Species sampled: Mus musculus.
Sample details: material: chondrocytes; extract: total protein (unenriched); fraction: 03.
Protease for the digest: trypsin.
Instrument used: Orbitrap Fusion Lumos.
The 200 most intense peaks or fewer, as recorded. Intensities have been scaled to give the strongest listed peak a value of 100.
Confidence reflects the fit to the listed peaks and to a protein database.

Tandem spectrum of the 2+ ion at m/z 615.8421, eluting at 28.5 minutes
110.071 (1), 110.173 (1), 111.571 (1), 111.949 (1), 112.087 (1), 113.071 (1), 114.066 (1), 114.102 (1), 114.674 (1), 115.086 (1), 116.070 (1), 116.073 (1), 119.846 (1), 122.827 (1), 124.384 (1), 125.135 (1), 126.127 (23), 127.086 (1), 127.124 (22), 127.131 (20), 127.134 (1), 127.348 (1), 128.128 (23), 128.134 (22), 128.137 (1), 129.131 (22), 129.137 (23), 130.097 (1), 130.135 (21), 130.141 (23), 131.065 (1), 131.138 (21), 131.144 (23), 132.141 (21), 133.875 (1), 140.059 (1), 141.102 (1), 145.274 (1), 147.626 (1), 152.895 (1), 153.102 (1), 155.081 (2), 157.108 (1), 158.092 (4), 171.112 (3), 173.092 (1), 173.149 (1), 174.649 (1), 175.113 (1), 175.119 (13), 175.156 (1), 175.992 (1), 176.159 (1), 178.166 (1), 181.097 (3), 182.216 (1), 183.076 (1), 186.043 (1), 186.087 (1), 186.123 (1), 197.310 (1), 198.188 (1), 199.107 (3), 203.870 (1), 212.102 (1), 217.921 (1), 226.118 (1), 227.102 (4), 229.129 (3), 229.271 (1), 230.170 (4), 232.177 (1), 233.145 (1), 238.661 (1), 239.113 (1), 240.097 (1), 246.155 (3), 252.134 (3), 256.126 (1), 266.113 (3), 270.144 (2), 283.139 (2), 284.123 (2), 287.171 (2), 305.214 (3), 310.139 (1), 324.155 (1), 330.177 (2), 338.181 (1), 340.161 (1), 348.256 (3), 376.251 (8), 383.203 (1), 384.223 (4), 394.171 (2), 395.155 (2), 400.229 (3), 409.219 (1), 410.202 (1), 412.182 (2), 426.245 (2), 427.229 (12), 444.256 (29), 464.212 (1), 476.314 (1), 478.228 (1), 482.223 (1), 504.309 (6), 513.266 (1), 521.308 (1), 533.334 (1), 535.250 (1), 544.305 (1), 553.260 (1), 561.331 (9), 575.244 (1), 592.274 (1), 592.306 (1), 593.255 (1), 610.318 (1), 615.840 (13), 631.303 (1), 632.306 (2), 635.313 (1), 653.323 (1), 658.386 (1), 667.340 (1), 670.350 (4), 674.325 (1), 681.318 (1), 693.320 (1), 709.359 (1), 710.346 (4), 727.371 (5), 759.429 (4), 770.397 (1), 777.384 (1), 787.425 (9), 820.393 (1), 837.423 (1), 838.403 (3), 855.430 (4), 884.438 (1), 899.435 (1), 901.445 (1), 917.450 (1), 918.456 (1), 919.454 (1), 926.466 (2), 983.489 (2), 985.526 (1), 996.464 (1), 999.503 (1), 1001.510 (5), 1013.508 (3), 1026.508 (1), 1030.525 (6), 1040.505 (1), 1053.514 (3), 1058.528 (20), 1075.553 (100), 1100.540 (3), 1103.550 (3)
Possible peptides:
  [TMTpro]-AQGPEPTAR (near certain)
PTMs: a TMTpro tag on the N-terminus | Elemental formula: C46[13C]7H88N14[15N]2O17 | Calculated monoisotopic mass: 1229.6689 Da | Precursor error: +0.6 ppm | Share of listed intensity explained: 66% | Bond coverage: 7 of 8 | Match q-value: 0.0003 | Protein: Codanin-1 (Cdan1, Q8CC12) | Location: 1004-1012 | Organism: Mus musculus
Annotation: 112.09 imm(R-NH3), 126.13 tag reporter, 127.12 tag reporter, 127.13 tag reporter, 127.13 tag reporter, 128.13 tag reporter, 128.13 tag reporter, 128.14 tag reporter, 129.13 tag reporter, 129.14 tag reporter, 130.14 tag reporter, 130.14 tag reporter, 131.14 tag reporter, 131.14 tag reporter, 132.14 tag reporter, 157.11 y1-H2O, 158.09 y1-NH3, 175.12 y1, 229.13 y2-NH3, 246.16 y2, 252.13 internal PTA-H2O, 266.11 internal GPE-H2O, 270.14 internal PTA, 283.14 internal QGP, 284.12 internal GPE, 305.21 cleaved tag, 324.16 internal PEP, 330.18 y3-NH3, 348.26 a1, 376.25 b1, 412.18 internal QGPE, 426.25 y4-H2O, 427.23 y4-NH3, 444.26 y4, 476.31 a2, 504.31 b2, 533.33 a3, 544.31 b3-NH3, 561.33 b3, 615.84 precursor 2+, 653.32 y6-NH3, 658.39 b4, 670.35 y6, 709.36 y7-H2O, 710.35 y7-NH3, 727.37 y7, 759.43 a5, 770.40 b5-NH3, 787.43 b5, 837.42 y8-H2O, 838.40 y8-NH3, 855.43 y8, 985.53 b7